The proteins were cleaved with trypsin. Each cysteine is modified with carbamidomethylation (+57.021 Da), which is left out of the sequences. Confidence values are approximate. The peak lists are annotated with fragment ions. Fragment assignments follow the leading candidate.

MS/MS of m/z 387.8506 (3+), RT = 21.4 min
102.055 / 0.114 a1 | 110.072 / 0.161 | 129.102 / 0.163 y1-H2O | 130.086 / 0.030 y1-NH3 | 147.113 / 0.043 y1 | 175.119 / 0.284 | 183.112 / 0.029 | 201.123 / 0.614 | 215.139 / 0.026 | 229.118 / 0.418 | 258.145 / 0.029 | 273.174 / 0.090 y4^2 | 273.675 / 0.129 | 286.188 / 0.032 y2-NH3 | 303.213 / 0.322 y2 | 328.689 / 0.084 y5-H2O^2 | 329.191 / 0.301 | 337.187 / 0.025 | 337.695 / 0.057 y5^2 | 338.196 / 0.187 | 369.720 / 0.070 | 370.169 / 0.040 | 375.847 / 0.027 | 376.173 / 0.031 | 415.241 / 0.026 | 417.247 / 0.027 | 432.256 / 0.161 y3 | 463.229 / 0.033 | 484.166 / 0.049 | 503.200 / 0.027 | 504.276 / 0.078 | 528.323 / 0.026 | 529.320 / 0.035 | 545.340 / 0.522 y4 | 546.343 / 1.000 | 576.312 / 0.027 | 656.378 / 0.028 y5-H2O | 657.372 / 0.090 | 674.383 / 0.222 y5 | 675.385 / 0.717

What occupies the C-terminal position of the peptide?
Lysine, i.e. K.

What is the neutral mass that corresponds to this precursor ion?
Subtract 1.00728 from the m/z and multiply the result by 3: 1160.530 Da.

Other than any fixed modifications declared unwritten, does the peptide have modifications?
No.

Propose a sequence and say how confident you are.
EDDQELERK
Est. probability: 99%

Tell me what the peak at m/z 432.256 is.
m/z 432.256 corresponds to y3, i.e. the last 3 residues (ERK), charge 1+.

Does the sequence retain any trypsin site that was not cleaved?
Yes, 1: after R8.

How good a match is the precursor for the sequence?
Taking 387.8509 as the calculated m/z, the error equals -0.8 ppm.

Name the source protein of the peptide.
DNA-directed RNA polymerases I and III subunit RPAC2 (Polr1d, P97304), residues 2 to 10.